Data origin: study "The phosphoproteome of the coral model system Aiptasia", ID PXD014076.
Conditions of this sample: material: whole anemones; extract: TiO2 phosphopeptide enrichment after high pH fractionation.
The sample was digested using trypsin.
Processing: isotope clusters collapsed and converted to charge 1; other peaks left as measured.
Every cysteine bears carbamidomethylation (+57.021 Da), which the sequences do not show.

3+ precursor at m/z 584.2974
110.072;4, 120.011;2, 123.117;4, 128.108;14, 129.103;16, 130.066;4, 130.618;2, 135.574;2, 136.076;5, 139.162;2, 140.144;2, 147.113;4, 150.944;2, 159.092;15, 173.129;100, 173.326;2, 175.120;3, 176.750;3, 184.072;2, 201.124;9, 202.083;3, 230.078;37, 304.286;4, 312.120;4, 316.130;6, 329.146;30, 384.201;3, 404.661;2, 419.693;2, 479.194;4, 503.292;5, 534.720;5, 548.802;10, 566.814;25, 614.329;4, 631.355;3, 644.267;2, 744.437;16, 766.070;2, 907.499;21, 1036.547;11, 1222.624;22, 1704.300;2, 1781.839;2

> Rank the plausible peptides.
{"TVNDVWEYIQNNKK": "99%"}

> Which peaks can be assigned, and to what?
y1 147.113
y4 503.292
y5 631.355
y6 744.437
y7 907.499
y8 1036.547
y9 1222.624
b2 201.124
y1-H2O 129.103
y5-NH3 614.329
a2 173.129
internal ND-CO 202.083
internal ND 230.078
internal WE 316.130
internal VND 329.146
internal WEY 479.194
Y immonium 136.076
W immonium 159.092

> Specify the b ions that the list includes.
b2.